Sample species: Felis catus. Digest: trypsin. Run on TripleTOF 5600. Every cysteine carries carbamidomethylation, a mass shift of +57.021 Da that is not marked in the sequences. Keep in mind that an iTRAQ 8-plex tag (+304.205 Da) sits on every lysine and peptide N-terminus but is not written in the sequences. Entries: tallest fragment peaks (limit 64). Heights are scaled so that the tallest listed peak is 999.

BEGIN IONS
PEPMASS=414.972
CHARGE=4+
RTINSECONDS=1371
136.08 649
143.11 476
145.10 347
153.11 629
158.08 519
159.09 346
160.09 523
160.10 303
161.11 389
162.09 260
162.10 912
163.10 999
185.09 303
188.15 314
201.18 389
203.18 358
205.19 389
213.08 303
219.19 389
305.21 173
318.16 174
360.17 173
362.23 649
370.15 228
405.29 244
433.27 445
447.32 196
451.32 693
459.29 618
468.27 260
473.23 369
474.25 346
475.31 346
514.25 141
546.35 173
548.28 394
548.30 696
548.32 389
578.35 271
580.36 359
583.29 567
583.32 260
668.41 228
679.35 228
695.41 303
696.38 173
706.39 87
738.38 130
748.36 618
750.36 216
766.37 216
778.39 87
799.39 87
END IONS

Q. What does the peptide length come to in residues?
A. Residues: 10.

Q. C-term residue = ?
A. K (lysine).

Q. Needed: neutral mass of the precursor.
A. 1655.859 Da, obtained as 4 × (m/z − 1.00728).

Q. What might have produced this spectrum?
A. GADMSVPDEK (prob. 99%)

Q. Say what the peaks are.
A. b(3) 548.30; y(1) 451.32; b(1) 362.23; b(5)-H2O 748.36; b(2) 433.27; y(2) 580.36; b(5) 766.37; a(5) 738.38